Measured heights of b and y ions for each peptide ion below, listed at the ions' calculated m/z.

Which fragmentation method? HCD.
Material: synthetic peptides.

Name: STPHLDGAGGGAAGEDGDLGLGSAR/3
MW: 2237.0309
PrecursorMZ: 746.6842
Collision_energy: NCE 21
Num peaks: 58
175.119 6 y1+
189.087 5 b2+
246.156 8 y2+
286.140 1 b3+
333.188 15 y3+
337.203 3 y7++
390.210 67 y4+
394.717 1 y8++
423.199 1 b4+
447.209 1 b10++
475.720 17 b11++
480.741 5 y10++
503.294 18 y5+
511.239 56 b12++
536.283 4 b5+
545.262 9 y11++
546.757 44 b13++
560.315 100 y6+
573.773 34 y12++
575.268 22 b14++
609.291 43 y13++
639.789 45 b15++
644.810 7 y14++
651.310 4 b6+
673.399 30 y7+
697.303 39 b16++
701.831 4 y16++
708.331 1 b7+
725.813 8 b17++
730.342 6 y17++
779.368 10 b8+
783.327 40 b18++
788.426 13 y8+
794.372 2 y19++
836.390 5 b9+
839.869 27 b19++
845.448 40 y9+
851.885 2 y20++
868.380 12 b20++
893.411 5 b10+
908.427 1 y21++
924.922 14 b21++
950.433 12 b11+
953.432 6 b22++
960.474 54 y10+
996.948 2 b23++
1021.470 30 b12+
1025.483 5 y23++
1032.467 1 b24++
1089.517 15 y11+
1092.507 24 b13+
1146.539 52 y12+
1149.528 7 b14+
1217.576 14 y13+
1278.571 3 b15+
1288.613 1 y14+
1565.646 2 b18+
1587.736 1 y19+

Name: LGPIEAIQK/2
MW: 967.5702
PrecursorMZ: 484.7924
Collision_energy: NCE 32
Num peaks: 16
147.113 9 y1+
171.113 9 b2+
268.166 6 b3+
275.171 9 y2+
351.213 1 y6++
381.250 1 b4+
388.255 7 y3+
399.740 100 y7++
428.250 10 y8++
459.293 14 y4+
510.292 1 b5+
581.329 4 b6+
588.335 51 y5+
701.419 30 y6+
798.472 14 y7+
855.493 25 y8+

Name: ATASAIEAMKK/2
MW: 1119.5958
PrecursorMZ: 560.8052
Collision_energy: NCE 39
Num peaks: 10
147.113 100 y1+
173.092 60 b2+
275.208 56 y2+
406.248 18 y3+
477.285 36 y4+
606.328 45 y5+
719.412 39 y6+
790.449 34 y7+
877.481 63 y8+
948.518 50 y9+

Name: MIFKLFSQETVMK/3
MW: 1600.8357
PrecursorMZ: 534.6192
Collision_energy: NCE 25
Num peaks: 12
147.113 7 y1+
245.132 21 b2+
278.153 1 y2+
478.269 2 y4+
605.829 9 y10++
607.312 6 y5+
679.363 100 y11++
735.371 6 y6+
735.905 39 y12++
822.403 8 y7+
969.471 7 y8+
1082.555 14 y9+

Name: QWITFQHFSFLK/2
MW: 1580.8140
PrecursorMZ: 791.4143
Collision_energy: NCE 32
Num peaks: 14
147.113 44 y1+
260.197 28 y2+
315.145 51 b2+
407.265 9 y3+
428.229 21 b3+
494.297 21 y4+
577.803 22 y9++
634.345 11 y10++
641.366 35 y5+
778.425 61 y6+
906.483 35 y7+
1053.552 50 y8+
1154.599 100 y9+
1267.683 65 y10+

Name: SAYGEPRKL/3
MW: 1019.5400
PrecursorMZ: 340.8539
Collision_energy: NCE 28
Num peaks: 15
132.102 2 y1+
159.076 29 b2+
257.179 19 y4++
260.197 2 y2+
321.700 1 y5++
322.140 3 b3+
350.211 18 y6++
379.161 1 b4+
416.298 3 y3+
431.743 39 y7++
467.261 5 y8++
513.351 100 y4+
642.393 12 y5+
699.415 95 y6+
862.478 2 y7+

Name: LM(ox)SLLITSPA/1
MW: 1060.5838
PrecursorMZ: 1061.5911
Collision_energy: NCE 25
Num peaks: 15
187.108 10 y2+
261.127 9 b2+
274.140 7 y3+
348.159 22 b3+
375.187 4 y4+
461.243 54 b4+
488.271 8 y5+
574.327 100 b5+
601.356 10 y6+
687.411 85 b6+
714.440 1 y7+
788.459 37 b7+
801.472 4 y8+
875.491 66 b8+
972.543 3 b9+

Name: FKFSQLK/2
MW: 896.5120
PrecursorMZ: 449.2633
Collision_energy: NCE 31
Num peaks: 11
147.113 18 y1+
260.197 20 y2+
276.171 17 b2+
375.729 21 y6++
388.255 7 y3+
423.239 7 b3+
475.287 23 y4+
510.271 1 b4+
622.356 100 y5+
638.330 3 b5+
750.451 15 y6+

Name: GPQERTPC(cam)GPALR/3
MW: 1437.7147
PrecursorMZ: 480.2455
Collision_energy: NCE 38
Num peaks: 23
155.081 23 b2+
175.119 36 y1+
228.650 7 y4++
283.140 1 b3+
284.646 1 b5++
288.203 6 y2+
359.240 9 y3+
385.703 10 y7++
436.226 1 y8++
456.293 24 y4+
463.711 1 b8++
513.314 44 y5+
514.277 19 y9++
568.284 8 b5+
578.798 51 y10++
642.828 100 y11++
669.331 4 b6+
673.345 22 y6+
691.354 1 y12++
770.398 40 y7+
871.445 13 y8+
926.415 1 b8+
983.436 3 b9+

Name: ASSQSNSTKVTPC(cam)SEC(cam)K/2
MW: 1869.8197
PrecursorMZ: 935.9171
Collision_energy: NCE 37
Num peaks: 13
147.113 4 y1+
159.076 6 b2+
307.143 47 y2+
436.186 5 y3+
523.218 14 y4+
683.249 7 y5+
780.302 100 y6+
881.349 32 y7+
980.418 15 y8+
990.485 6 b10+
1091.533 6 b11+
1108.513 6 y9+
1209.560 6 y10+

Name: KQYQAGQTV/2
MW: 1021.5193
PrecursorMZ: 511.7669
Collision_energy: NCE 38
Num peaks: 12
118.086 57 y1+
219.134 100 y2+
257.161 18 b2+
274.645 16 b4++
310.164 10 b5++
338.674 5 b6++
420.224 13 b3+
548.283 29 b4+
619.320 25 b5+
676.341 35 b6+
804.400 23 b7+
905.448 3 b8+